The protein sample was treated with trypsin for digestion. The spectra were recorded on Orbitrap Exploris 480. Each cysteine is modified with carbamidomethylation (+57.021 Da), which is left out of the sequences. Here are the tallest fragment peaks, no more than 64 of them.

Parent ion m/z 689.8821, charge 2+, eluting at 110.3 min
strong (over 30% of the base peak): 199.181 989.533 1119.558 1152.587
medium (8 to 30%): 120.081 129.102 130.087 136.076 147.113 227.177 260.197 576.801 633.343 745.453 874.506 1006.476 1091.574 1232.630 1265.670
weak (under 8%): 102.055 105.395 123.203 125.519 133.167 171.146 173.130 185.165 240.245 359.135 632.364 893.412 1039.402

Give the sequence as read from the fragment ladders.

Precursor m/z 689.8821, charge 2+, neutral mass 1377.750 Da.

With water plus a proton (19.018) as the starting point, the y ladder from the C-terminus reads:
y1 147.113: +128.095 = K
y2 260.197: +113.084 = L/I
y? 632.364: +372.167 = tentatively W + W
y? 745.453: +113.089 = L/I
y? 874.506: +129.053 = E
y? 989.533: +115.027 = D
y? 1152.587: +163.054 = Y
y? 1265.670: +113.083 = L/I
Remaining mass between the last y ion and MH+: 113.09 = L/I

Reading the b ions from the N-terminus, with a proton (1.007) as the start:
b2 227.177: +226.170 = tentatively L/I + L/I
b? 1119.558: +892.381 = an unresolved gap
b? 1232.630: +113.072 = L/I
What is left from the last b ion to MH+ less water: 128.12 = K

These steps get as far as LLYDEL{372.167}LK, leaving the gaps open. I and L are not distinguished.

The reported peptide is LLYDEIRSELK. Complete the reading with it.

- RSE: calculated 372.176, observed 372.167
Whole peptide: calculated 1377.750 Da, measured 1377.750.

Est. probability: 0.99
Peak identities:
* 102.055 = imm. E
* 129.102 = y1-H2O
* 130.087 = y1-NH3
* 136.076 = imm. Y
* 147.113 = y1
* 199.181 = a2
* 227.177 = b2
* 260.197 = y2
* 576.801 = y9++
* 632.364 = y5
* 633.343 = y10++
* 745.453 = y6
* 874.506 = y7
* 989.533 = y8
* 1091.574 = a9
* 1119.558 = b9
* 1152.587 = y9
* 1232.630 = b10
* 1265.670 = y10